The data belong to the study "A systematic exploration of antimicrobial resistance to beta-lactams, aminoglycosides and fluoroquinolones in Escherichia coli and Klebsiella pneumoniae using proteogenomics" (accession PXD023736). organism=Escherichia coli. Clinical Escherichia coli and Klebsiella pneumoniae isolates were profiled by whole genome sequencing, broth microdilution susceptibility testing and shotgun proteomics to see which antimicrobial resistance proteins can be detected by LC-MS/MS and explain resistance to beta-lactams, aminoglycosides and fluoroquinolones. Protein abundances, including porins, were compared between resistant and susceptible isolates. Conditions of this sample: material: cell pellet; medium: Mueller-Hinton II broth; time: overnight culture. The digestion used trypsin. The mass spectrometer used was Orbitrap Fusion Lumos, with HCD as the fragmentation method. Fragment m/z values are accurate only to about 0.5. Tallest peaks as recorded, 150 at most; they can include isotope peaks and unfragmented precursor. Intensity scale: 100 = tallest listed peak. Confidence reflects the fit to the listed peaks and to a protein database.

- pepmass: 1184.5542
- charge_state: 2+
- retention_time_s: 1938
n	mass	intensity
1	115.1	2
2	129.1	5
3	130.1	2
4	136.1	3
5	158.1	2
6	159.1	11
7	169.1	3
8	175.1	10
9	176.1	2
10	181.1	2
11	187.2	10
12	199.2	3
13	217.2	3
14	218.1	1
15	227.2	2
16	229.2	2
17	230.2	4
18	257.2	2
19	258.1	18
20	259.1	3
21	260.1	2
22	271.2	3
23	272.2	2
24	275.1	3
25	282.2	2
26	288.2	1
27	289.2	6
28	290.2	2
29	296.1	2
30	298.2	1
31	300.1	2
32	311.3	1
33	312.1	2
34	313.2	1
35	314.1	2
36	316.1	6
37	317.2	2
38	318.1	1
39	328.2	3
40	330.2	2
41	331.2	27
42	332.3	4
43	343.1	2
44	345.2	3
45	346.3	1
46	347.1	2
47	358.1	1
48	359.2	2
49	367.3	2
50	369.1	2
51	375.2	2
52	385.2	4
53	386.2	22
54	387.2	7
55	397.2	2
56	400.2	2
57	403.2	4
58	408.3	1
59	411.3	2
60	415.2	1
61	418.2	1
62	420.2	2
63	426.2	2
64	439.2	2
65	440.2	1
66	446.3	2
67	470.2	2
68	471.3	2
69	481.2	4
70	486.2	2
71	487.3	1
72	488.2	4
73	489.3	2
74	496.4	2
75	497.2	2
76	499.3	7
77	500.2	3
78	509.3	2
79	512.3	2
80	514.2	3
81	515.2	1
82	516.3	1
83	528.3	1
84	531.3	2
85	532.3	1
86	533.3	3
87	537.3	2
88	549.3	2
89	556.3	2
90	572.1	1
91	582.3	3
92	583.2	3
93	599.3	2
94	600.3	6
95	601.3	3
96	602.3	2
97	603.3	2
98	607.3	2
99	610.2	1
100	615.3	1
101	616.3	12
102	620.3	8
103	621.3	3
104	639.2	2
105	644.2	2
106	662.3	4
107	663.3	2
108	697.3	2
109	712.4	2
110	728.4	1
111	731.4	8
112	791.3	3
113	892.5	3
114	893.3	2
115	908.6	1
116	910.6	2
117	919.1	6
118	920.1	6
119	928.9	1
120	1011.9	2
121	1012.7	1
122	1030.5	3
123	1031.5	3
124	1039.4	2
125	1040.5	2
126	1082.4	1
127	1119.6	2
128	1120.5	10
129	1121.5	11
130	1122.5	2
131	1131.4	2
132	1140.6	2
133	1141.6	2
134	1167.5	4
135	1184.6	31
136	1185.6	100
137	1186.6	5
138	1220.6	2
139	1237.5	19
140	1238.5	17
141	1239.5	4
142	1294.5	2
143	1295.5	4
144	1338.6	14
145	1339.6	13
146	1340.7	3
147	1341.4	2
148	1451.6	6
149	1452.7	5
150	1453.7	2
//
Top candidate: SVESEPC[+57.0215]KITPTFTEESDGVR, 0.99
Chemical formula: C99H158N26O39S | Monoisotopic mass: 2367.0900 Da | Share of listed intensity explained: 29% | Backbone bonds with an ion: 16 of 20 | Source protein: UPF0381 protein YfcZ (yfcZ, P0AD33) | Location: 53-73 | Species: Escherichia coli | Precursor neutral mass: 2367.094 Da
Fragment matches: [(158.1, "y1-NH3"), (159.1, "a2"), (169.1, "b2-H2O"), (175.1, "y1"), (187.2, "b2"), (257.2, "y2-NH3"), (298.2, "b3-H2O"), (314.1, "y3-NH3"), (316.1, "b3"), (331.2, "y3"), (375.2, "a4"), (385.2, "b4-H2O"), (403.2, "b4"), (446.3, "y4"), (514.2, "b5-H2O"), (516.3, "y5-NH3"), (533.3, "y5"), (662.3, "y6"), (791.3, "y7"), (892.5, "y8"), (893.3, "y8 M+1"), (919.1, "y16(2+)"), (1030.5, "b9"), (1039.4, "y9"), (1140.6, "y10"), (1220.6, "y11-NH3"), (1237.5, "y11"), (1238.5, "y11 M+1"), (1338.6, "y12"), (1339.6, "y12 M+1"), (1451.6, "y13"), (1452.7, "y13 M+1")]